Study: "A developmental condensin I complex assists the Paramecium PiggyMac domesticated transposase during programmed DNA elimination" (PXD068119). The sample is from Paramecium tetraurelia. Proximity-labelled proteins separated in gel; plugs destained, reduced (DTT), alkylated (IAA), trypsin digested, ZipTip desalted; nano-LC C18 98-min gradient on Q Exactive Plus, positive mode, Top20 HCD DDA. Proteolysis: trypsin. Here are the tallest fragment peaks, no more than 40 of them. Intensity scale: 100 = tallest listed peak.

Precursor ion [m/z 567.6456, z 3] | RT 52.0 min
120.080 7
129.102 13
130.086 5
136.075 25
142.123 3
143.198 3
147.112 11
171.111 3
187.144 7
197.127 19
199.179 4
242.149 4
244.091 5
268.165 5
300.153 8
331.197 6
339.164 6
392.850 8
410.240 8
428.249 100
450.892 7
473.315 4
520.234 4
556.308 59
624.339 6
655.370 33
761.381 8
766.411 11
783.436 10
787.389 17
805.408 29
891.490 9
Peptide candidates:
* LTAPTGTYIQVGAPPSK, 0.90
Mods: none
Calculated monoisotopic mass: 1699.9145 Da
Matched intensity: 82%
Bond coverage: 7 of 16
Order taken from the database: L1-Y8, G12-A13, P15-S16
Peak labels:
120.080 7 <n/a>
129.102 13 <y1-H2O>
130.086 5 <y1-NH3>
136.075 25 <imm(Y)>
142.123 3 <n/a>
143.198 3 <n/a>
147.112 11 <y1>
171.111 3 <n/a>
187.144 7 <a2>
197.127 19 <b2-H2O>
199.179 4 <n/a>
242.149 4 <int(IQ)>
244.091 5 <n/a>
268.165 5 <b3-H2O>
300.153 8 <n/a>
331.197 6 <y3>
339.164 6 <n/a>
392.850 8 <n/a>
410.240 8 <y4-H2O>
428.249 100 <y4>
450.892 7 <n/a>
473.315 4 <n/a>
520.234 4 <n/a>
556.308 59 <y6>
624.339 6 <b7-H2O>
655.370 33 <y7>
761.381 8 <n/a>
766.411 11 <y8-NH3>
783.436 10 <y8>
787.389 17 <b8-H2O>
805.408 29 <b8>
891.490 9 <n/a>